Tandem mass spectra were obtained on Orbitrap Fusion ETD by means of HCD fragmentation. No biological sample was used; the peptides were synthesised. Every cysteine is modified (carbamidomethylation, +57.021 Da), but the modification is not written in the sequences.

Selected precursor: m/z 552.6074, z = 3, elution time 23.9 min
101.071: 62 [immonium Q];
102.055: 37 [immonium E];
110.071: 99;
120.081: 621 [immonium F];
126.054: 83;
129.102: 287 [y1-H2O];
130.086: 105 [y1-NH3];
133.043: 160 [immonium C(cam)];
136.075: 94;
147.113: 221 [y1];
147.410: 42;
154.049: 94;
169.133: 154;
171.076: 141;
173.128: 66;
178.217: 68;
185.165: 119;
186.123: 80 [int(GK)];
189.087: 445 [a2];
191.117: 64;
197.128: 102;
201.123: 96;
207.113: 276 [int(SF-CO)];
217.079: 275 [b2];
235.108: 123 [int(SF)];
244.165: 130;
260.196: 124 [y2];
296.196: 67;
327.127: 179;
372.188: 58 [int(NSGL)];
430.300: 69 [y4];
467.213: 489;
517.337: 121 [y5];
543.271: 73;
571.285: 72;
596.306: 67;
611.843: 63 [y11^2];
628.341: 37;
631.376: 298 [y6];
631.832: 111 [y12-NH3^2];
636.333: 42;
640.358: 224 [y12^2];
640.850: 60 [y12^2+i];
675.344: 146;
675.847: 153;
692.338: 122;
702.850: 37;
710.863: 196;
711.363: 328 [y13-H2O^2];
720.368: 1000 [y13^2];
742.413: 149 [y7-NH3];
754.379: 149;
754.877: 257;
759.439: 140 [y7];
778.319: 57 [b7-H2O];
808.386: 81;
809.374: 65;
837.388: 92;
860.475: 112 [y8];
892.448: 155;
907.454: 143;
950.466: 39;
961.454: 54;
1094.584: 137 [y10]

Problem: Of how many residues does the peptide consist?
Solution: Residue count: 15.

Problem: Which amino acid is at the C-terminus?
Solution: That is lysine (K).

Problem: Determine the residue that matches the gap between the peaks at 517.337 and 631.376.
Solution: Observed difference: 114.039. Matching residue: asparagine (N). Residue mass: 114.043.

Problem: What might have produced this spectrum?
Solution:
* SECGKSFTQNSGLIK (firm)

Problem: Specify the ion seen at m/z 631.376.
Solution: m/z 631.376 is identified as y6, representing the last 6 residues (NSGLIK), charge 1+.